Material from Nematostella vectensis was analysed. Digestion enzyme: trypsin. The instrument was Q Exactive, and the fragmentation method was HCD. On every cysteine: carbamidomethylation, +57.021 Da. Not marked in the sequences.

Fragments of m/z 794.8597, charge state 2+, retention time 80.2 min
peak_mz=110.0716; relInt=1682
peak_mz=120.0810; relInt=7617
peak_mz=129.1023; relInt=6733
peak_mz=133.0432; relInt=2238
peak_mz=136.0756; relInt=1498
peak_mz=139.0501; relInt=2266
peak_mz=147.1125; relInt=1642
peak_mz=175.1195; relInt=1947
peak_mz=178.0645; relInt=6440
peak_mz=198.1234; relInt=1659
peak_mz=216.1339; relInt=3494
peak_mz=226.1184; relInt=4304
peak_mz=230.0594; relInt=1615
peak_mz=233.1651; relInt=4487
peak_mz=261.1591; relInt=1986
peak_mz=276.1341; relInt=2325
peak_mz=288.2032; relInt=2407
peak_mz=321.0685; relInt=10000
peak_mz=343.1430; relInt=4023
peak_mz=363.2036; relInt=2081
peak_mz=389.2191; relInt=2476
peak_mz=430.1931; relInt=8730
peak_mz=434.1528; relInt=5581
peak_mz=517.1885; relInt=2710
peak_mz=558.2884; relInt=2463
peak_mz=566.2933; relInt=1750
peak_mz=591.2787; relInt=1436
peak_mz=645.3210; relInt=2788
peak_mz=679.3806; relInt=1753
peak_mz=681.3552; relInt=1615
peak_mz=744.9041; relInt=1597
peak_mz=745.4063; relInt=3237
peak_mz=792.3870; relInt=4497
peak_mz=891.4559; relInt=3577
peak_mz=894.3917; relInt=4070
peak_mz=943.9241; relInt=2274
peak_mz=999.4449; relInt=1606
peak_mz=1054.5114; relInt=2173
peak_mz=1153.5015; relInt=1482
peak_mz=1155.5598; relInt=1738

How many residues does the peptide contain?
Residue count: 13.

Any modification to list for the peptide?
None to report.

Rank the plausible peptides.
CCLTYVFSKPQEG
Posterior probability: 0.99

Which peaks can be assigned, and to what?
430.1931 y4; 558.2884 y5; 645.3210 y6; 792.3870 y7; 891.4559 y8; 1054.5114 y9; 1155.5598 y10; 321.0685 b2; 434.1528 b3; 517.1885 b4-H2O; 133.0432 a1; 198.1234 int(PQ-CO); 216.1339 int(SK); 226.1184 int(PQ); 363.2036 int(FSK); 120.0810 imm. F; 136.0756 imm. Y

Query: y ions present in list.
y4, y5, y6, y7, y8, y9 and y10.

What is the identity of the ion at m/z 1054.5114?
The ion at m/z 1054.5114 is y9, corresponding to the last 9 residues (YVFSKPQEG), charge 1+.

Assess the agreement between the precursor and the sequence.
Computed m/z 794.8604, giving -0.8 ppm error.

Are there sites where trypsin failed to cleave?
No missed sites.